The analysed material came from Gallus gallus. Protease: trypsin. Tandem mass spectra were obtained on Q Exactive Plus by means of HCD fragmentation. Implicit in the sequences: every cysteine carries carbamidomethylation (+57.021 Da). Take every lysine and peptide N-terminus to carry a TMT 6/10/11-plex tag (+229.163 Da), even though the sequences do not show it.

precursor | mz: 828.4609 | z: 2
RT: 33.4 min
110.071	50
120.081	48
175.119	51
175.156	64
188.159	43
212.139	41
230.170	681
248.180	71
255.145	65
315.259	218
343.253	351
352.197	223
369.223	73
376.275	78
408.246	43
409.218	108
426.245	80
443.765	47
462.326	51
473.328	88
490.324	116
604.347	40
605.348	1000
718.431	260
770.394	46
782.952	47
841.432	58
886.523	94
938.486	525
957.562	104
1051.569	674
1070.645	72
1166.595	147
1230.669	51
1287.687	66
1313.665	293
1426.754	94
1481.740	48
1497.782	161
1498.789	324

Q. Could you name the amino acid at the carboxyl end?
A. Arginine (R)

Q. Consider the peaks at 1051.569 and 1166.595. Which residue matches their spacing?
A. The observed gap, 115.026, agrees with the residue mass of aspartate (D), 115.027.

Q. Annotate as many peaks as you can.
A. 120.081 [immonium F], 175.119 [y1], 230.170 [whole tag], 255.145 [y2-NH3], 315.259 [a1], 343.253 [b1], 352.197 [y3-NH3], 369.223 [y3], 409.218 [y4-NH3], 426.245 [y4], 462.326 [a2], 490.324 [b2], 605.348 [b3], 718.431 [b4], 770.394 [y7], 841.432 [y8], 886.523 [b6], 938.486 [y9], 957.562 [b7], 1051.569 [y10], 1070.645 [b8], 1166.595 [y11], 1230.669 [b9], 1287.687 [b10], 1313.665 [y12]

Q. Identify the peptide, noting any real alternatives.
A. LFDLPAALCGPPR
Conf.: very high

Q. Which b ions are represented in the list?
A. b1, b2, b3, b4, b6, b7, b8, b9 and b10.

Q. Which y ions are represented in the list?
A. y1, y3, y4, y7, y8, y9, y10, y11 and y12.